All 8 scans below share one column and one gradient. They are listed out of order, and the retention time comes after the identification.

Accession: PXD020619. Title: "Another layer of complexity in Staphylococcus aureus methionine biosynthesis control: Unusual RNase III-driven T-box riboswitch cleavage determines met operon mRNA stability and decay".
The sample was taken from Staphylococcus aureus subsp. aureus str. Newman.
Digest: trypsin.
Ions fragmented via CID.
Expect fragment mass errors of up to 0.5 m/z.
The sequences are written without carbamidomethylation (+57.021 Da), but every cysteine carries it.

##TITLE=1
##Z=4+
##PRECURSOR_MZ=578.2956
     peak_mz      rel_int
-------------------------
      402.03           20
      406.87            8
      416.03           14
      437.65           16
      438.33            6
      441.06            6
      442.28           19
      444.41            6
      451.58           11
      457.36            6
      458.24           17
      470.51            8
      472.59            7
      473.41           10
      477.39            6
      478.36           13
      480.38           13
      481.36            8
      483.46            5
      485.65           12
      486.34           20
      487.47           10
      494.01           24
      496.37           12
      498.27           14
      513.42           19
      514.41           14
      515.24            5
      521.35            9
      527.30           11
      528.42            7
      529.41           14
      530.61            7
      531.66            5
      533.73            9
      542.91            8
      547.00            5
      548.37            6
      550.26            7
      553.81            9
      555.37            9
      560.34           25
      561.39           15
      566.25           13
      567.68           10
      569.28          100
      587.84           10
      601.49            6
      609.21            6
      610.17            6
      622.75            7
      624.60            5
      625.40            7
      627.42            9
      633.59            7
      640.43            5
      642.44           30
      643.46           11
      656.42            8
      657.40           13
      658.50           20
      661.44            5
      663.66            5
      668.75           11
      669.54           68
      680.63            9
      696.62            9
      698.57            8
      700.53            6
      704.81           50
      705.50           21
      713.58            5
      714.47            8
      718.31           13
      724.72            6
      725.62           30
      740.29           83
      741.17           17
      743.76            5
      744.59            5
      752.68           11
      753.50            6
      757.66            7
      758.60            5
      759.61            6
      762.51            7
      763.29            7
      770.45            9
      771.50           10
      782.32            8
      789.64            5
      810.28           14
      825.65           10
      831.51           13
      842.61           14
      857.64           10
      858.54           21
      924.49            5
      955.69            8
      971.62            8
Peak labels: y10++ 587.84; b5 661.44; y11++ 669.54; y12++ 704.81; b6 718.31; y13++ 740.29; y15++ 825.65; b7 831.51
Top hit: YHNVFGIAAYDNDPLR(+10)EGIK(+8) (prob. 99%)
Retention time: 88.5 min

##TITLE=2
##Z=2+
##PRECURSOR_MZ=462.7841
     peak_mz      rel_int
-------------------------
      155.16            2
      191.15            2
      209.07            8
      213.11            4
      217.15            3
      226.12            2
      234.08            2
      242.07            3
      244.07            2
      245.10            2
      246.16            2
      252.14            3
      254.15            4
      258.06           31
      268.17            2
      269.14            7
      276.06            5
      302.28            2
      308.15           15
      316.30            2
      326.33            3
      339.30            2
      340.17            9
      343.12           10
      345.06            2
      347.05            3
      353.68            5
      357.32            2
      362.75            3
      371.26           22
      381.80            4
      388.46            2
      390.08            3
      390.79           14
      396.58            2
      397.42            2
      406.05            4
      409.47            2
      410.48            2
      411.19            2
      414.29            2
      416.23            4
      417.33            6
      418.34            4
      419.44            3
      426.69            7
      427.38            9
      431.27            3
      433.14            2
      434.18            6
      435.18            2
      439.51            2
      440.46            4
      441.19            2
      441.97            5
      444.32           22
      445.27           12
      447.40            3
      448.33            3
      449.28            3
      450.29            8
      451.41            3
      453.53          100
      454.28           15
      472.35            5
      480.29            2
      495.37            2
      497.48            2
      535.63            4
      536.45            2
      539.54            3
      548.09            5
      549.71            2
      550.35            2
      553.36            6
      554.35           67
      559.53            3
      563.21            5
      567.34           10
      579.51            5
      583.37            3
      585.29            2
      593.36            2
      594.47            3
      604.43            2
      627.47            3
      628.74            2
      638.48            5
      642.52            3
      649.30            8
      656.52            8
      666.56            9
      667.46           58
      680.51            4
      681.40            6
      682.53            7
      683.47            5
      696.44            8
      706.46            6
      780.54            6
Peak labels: y1 155.16; y3-NH3 252.14; b3 258.06; y3 269.14; y4 340.17; b4 371.26; y8++ 390.79; a5 444.32; b5 472.35; y6 554.35; b6-H2O 567.34; b6 585.29; y7 667.46; b8-NH3 696.44; y8 780.54
Top hit: SGLLTIAGGK(+8) (prob. 99%)
Retention time: 61.8 min

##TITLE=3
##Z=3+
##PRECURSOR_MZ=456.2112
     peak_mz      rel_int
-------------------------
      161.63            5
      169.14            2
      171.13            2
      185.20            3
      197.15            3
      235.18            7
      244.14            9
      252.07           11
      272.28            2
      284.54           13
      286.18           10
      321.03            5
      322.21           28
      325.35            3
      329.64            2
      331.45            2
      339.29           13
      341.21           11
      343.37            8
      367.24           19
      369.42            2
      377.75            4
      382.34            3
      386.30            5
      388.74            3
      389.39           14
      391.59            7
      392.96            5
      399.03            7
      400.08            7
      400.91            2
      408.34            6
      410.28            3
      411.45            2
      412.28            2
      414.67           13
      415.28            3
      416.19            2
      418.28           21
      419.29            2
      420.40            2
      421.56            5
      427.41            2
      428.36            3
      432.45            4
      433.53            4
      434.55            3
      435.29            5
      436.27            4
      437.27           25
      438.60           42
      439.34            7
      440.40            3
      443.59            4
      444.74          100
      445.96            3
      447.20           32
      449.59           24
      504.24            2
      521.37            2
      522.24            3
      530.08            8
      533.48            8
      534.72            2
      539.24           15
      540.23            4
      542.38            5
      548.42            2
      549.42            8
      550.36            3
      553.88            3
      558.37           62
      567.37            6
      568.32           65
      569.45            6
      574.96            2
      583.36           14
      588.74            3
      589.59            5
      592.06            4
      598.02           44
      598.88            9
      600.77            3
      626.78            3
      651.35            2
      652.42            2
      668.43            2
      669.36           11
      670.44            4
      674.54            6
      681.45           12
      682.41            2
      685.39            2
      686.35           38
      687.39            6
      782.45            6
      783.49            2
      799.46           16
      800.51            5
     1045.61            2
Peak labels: y1 185.20; b2-NH3 235.18; b2 252.07; y2 322.21; y5++ 341.21; b4 410.28; y6++ 414.67; y10+++ 418.28; y3 437.27; b5 539.24; b5 13C 540.23; y9-H2O++ 549.42; y9++ 558.37; y4 568.32; y4 13C 569.45; b6-NH3 669.36; b6-NH3 13C 670.44; y5 681.45; y5 13C 682.41; b6 686.35; b6 13C 687.39; b7 799.46; b7 13C 800.51
Top hit: NHGTEFLMDHR(+10) (prob. 99%)
Retention time: 39.4 min

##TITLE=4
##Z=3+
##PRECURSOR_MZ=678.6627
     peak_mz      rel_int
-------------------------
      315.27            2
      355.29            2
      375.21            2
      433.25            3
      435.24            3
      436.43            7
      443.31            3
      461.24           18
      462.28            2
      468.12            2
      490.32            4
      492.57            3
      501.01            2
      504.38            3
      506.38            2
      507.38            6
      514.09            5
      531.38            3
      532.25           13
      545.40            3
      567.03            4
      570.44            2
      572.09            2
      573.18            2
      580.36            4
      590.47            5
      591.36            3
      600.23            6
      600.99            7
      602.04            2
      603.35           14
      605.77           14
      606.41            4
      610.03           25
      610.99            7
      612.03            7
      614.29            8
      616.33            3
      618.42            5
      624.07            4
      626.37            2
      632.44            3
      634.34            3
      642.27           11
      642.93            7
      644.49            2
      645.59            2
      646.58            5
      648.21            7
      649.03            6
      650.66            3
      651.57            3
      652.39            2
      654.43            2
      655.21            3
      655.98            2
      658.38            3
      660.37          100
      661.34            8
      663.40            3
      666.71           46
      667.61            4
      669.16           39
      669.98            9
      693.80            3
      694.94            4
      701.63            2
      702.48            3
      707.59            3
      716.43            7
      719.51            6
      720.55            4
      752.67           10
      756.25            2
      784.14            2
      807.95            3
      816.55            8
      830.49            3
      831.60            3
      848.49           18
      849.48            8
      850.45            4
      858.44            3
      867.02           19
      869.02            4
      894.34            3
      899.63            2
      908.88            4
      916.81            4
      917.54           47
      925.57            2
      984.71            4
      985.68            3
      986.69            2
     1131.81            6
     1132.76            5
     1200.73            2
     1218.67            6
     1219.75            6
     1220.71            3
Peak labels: y4 490.32; b5 531.38; y5 603.35; b11++ 610.03; b12++ 666.71; y6 702.48; y13++ 752.67; y7 or y14++ 816.55; y15++ 867.02; y16++ 917.54; b11 1218.67
Top hit: AETTQDQTTNKNVLDNNK (prob. 99%)
Retention time: 30.1 min

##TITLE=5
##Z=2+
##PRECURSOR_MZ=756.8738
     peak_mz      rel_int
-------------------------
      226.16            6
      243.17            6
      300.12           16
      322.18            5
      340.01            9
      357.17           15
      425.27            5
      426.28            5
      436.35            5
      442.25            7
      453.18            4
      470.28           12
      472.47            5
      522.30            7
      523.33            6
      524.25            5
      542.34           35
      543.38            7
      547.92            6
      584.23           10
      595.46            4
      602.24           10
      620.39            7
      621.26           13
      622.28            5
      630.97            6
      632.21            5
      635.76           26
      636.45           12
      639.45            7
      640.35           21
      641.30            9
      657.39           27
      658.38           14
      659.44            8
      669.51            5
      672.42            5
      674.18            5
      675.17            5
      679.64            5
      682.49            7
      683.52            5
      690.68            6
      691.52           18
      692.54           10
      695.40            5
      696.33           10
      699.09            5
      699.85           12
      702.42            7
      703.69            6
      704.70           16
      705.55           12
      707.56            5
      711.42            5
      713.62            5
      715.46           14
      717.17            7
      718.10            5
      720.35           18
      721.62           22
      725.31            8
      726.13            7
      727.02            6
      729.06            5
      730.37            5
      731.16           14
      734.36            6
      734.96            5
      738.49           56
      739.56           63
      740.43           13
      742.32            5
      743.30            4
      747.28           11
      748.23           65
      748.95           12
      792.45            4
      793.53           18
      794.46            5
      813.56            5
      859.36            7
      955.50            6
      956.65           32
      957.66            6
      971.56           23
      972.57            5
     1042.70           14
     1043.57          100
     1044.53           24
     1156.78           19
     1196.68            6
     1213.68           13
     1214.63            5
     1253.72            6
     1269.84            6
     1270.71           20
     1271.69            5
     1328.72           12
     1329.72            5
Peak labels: b2-NH3 226.16; b2 243.17; y2 300.12; b3 357.17; a4 442.25; b4-NH3 453.18; b4 470.28; y8++ 522.30; y4 542.34; y4 13C 543.38; y5-H2O 639.45; y5-NH3 640.35; y5-NH3 13C 641.30; y5 657.39; y5 13C 658.38; y11++ 699.85; b6-H2O 702.42; b6 720.35; precursor-H2O++ 748.23; y6 793.53; y6 13C 794.46; y7 956.65; y7 13C 957.66; b8 971.56; b8 13C 972.57; y8 1043.57; y8 13C 1044.53; y9 1156.78; b10-NH3 1196.68; b10 1213.68; b10 13C 1214.63; y10-NH3 1253.72; y10 1270.71; y10 13C 1271.69; b11 1328.72; b11 13C 1329.72
Top hit: NQNISYK(+8)DLEDR(+10) (prob. 99%)
Retention time: 50.0 min

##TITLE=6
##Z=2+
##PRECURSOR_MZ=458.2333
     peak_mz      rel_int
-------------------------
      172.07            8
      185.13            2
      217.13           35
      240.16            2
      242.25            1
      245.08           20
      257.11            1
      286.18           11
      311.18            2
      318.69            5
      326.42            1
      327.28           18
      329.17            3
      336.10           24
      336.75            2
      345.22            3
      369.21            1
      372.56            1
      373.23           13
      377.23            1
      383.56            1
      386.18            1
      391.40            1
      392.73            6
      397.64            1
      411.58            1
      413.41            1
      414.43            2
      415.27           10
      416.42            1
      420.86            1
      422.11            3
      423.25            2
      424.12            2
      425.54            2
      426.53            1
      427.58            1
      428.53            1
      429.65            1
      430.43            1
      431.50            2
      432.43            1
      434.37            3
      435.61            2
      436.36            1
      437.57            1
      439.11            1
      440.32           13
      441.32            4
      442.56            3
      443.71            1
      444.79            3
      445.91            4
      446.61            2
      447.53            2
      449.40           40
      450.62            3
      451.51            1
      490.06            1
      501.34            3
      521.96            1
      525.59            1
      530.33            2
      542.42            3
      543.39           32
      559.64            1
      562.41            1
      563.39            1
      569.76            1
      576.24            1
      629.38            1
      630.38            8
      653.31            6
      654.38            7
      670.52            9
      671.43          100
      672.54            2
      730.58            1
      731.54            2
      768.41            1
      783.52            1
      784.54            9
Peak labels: y1 185.13; a2 217.13; b2 245.08; y2 286.18; y5-H2O++ 327.28; y5++ 336.10; a3 345.22; b3 373.23; y3 415.27; y3 13C 416.42; precursor-H2O++ 449.40; b4 501.34; y4 543.39; b5 630.38; y5-H2O 653.31; y5-NH3 654.38; y5 671.43; y5 13C 672.54; b6 731.54; y6 784.54
Top hit: MIQQETR(+10) (prob. 99%)
Retention time: 18.6 min

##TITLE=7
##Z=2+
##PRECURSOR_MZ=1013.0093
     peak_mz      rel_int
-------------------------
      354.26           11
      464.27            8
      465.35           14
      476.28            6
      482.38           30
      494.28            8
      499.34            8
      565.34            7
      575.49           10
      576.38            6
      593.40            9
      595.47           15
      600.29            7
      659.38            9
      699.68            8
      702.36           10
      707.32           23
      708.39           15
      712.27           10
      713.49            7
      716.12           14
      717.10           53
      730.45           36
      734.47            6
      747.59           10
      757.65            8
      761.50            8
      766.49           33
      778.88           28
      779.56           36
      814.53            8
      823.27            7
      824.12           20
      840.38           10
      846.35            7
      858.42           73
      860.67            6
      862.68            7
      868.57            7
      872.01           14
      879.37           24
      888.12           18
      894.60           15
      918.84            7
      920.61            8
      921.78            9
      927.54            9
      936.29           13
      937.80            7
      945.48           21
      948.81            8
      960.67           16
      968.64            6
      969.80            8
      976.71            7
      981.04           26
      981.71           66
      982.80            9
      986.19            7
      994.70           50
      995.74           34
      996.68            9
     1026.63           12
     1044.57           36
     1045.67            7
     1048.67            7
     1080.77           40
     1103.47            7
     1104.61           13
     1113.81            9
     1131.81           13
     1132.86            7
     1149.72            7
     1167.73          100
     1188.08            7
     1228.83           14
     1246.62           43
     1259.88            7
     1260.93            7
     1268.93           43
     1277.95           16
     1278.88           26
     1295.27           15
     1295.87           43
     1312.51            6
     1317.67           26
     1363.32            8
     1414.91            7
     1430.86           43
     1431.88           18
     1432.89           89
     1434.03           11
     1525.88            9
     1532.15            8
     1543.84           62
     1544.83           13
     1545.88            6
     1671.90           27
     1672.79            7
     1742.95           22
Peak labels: y3 354.26; y4-H2O 464.27; y4-NH3 465.35; b4-H2O 476.28; y4 482.38; b4 494.28; a5 565.34; b5 593.40; y5 595.47; b12++ 659.38; a6 702.36; b13++ 716.12; y13++ 717.10; b6 730.45; y14-H2O++ 757.65; y7-H2O 761.50; y14++ 766.49; y7 779.56; y15++ 824.12; b7-H2O 840.38; b7 858.42; b16++ 872.01; y16++ 888.12; y8 894.60; b8-H2O 927.54; b17++ 936.29; b8 945.48; y17++ 969.80; y9 981.71; y9 13C 982.80; b9-H2O 1026.63; b9 1044.57; b9 13C 1045.67; y10 1080.77; y11-H2O 1149.72; y11 1167.73; b11 1246.62; y12 1295.87; b12 1317.67; y13-H2O 1414.91; b13 1430.86; b13 13C 1431.88; y13 1432.89; y13 13C 1434.03; b14-H2O 1525.88; b14 1543.84; b14 13C 1544.83; b15 1671.90; b15 13C 1672.79; b16 1742.95
Top hit: SYQDVHQSVSDALIQAQK(+8) (prob. 99%)
Retention time: 78.3 min

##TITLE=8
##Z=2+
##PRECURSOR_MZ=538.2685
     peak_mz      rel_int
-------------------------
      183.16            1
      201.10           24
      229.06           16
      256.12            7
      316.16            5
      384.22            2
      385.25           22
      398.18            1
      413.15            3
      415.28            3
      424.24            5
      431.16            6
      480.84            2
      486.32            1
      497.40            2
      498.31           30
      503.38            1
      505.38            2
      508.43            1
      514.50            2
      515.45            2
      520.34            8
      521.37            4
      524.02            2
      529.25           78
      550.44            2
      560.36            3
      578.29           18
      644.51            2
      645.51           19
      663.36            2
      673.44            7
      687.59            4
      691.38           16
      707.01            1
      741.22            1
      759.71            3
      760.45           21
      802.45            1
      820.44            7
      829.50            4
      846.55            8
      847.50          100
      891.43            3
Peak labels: a2 201.10; b2 229.06; y2 256.12; b3 316.16; y3 385.25; b4-H2O 413.15; y7-H2O++ 415.28; y7++ 424.24; b4 431.16; y8++ 480.84; y4 498.31; precursor-H2O++ 529.25; b5-H2O 560.36; b5 578.29; y5 645.51; b6-H2O 673.44; b6 691.38; y6 760.45; b7-H2O 802.45; b7 820.44; y7-H2O 829.50; y7 847.50; b8 891.43
Top hit: DLSDFIEAR(+10) (prob. 99%)
Retention time: 112.9 min